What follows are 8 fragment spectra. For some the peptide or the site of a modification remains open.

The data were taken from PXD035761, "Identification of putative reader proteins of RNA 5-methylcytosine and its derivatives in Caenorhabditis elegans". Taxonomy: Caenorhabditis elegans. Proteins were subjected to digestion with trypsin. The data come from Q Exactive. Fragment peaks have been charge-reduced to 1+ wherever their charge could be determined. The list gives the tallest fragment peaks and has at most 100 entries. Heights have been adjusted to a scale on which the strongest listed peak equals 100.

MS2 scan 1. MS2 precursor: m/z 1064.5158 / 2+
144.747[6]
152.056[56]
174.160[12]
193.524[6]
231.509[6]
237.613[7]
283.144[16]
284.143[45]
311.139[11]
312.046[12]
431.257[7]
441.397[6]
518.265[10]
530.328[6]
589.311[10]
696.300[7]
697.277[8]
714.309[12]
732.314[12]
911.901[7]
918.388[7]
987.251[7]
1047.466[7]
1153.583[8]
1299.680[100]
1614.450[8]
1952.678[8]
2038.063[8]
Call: FYENQFPDVEETVVANVK [tentative]
Fragment annotation:
y4: 431.257
y5: 530.328
y12: 1299.680
b2: 311.139
a2: 283.144

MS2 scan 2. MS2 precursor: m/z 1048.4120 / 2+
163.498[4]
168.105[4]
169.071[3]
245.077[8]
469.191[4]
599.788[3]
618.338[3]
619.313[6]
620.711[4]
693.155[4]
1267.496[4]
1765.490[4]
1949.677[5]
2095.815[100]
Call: (pyro)-QLDESSADSDSEDDGRSGDK [tentative]
Fragment annotation:
y6: 619.313
y12: 1267.496
b4: 469.191
b19: 1949.677
precursor: 2095.815

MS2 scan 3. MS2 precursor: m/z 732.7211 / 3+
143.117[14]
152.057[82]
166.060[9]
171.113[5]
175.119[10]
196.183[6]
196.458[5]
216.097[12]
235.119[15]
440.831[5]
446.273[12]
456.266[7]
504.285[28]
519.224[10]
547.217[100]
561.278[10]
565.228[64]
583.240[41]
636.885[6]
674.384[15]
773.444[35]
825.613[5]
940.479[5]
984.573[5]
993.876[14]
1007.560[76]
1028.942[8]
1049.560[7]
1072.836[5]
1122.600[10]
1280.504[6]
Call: LGLTMSQMVIDPHVLDATVR [good]
Modifications: none
Protein's organism: Caenorhabditis elegans
Fragment annotation:
y1: 175.119
y4: 446.273
y6: 674.384
y7: 773.444
y9: 1007.560
y9²⁺: 504.285
y10: 1122.600
b2: 171.113
a2: 143.117

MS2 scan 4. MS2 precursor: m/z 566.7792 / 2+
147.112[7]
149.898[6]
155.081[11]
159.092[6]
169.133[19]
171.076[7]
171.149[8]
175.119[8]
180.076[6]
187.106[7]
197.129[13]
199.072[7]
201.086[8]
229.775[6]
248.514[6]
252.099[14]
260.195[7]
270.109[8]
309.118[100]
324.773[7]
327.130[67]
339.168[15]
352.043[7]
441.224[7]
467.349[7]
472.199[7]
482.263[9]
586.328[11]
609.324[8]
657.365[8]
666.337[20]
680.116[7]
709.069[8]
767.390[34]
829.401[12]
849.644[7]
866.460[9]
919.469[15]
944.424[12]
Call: (ac)-ASSSTAYYLK [good]
Modifications: acetylation on the N-terminus
Protein's organism: Caenorhabditis elegans
Fragment annotation:
y1: 147.112
y2: 260.195
b2: 201.086
b3-H2O: 270.109

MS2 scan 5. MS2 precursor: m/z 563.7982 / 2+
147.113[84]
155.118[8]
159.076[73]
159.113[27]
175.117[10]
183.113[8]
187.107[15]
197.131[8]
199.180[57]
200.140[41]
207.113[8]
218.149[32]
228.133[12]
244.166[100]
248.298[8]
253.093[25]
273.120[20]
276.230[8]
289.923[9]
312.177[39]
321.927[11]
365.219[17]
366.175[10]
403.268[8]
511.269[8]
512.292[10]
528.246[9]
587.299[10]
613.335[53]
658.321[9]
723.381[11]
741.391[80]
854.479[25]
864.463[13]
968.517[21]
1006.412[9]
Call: SANLQTFFAK [firm]
Modifications: none
Protein's organism: Caenorhabditis elegans
Fragment annotation:
y1: 147.113
y2: 218.149
y3: 365.219
y4: 512.292
y5: 613.335
y6: 741.391
y7: 854.479
y8: 968.517
b2: 159.076
b3: 273.120
y2-H2O: 200.140
y6-H2O: 723.381
int NL: 228.133

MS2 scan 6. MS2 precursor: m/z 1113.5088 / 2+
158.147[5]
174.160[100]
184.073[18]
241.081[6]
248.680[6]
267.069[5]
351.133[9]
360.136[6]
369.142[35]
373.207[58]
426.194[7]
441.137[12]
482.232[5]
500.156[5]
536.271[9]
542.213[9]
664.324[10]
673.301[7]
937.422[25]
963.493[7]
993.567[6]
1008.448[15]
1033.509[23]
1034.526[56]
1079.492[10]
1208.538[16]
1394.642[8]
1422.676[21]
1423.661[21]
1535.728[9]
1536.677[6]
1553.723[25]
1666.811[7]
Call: EAEETLMTLEAASADQYPEK [firm]
Modifications: none
Fragment annotation:
y3: 373.207
y4: 536.271
y5: 664.324
y8: 937.422
y9: 1008.448
y10: 1079.492
y11: 1208.538
y13: 1422.676
y14: 1553.723
y15: 1666.811
b6: 673.301
y14-H2O: 1535.728
y14-NH3: 1536.677
b5-H2O: 542.213

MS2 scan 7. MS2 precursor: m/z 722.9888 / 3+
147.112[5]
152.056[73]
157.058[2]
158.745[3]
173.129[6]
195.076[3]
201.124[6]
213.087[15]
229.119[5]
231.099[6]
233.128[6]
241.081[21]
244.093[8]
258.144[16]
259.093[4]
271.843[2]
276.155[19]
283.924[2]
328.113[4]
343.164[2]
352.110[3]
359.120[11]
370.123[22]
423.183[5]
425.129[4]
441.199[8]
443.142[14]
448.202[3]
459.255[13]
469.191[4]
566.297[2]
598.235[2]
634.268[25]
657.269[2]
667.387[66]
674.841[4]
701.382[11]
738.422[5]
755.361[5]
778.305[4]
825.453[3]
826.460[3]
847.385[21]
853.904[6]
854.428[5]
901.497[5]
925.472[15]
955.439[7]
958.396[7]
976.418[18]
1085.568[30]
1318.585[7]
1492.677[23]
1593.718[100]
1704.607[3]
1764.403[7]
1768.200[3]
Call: EESDITSDEDELVRGTDEK [good]
Modifications: none
Protein's organism: Caenorhabditis elegans
Fragment annotation:
y1: 147.112
y2: 276.155
y8²⁺: 459.255
y13: 1492.677
y14: 1593.718
y15²⁺: 853.904
b2: 259.093
y2-H2O: 258.144
b2-H2O: 241.081
b3-H2O: 328.113
b4-H2O: 443.142
b6-H2O: 657.269
a2: 231.099

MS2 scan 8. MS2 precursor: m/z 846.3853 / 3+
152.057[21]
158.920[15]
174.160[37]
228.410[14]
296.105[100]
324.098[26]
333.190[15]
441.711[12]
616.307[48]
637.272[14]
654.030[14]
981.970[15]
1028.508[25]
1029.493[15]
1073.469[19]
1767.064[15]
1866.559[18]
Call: C(cam)YITSQNHGYAVDPDSLPADWK [tentative]
Fragment annotation:
y2: 333.190
y5: 616.307
y9: 1028.508
b2: 324.098
a2: 296.105